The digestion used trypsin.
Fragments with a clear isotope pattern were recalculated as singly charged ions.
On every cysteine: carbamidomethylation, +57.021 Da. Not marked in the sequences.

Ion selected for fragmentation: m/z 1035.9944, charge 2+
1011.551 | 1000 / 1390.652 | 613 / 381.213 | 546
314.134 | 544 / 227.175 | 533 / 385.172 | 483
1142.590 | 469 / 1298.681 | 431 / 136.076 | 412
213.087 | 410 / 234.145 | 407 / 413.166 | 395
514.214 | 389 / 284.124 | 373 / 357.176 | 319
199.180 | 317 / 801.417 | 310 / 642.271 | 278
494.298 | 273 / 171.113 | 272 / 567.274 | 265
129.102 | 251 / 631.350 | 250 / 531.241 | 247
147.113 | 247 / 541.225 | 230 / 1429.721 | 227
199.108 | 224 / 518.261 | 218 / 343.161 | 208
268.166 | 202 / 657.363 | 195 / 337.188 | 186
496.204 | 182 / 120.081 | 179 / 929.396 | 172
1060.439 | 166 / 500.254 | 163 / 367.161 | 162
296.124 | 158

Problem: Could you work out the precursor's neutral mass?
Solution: The calculation (m/z − 1.00728) × 2 returns 2069.974 Da.

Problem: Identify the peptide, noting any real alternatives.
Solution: TPDAEQMGVMPLGSYIFSK
Reliability: 99%

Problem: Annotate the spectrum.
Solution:
120.081  F immonium
129.102  y1-H2O
136.076  Y immonium
147.113  y1
171.113  a2
199.108  b2
213.087  int. PD
234.145  y2
268.166  int. PLG
284.124  int. PDA
296.124  b3-H2O
314.134  b3
357.176  a4
367.161  b4-H2O
381.213  y3
385.172  b4
413.166  int. PDAE
494.298  y4
496.204  b5-H2O
514.214  b5
518.261  int. PLGSY
541.225  int. PDAEQ
642.271  b6
657.363  y5
801.417  y7
929.396  b9
1011.551  y9
1060.439  b10
1142.590  y10
1298.681  y12
1429.721  y13

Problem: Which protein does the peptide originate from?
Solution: D-aspartate oxidase isoform X2 (LOC118265944, A0A9R0DP26, Spodoptera frugiperda), residues 83 to 101.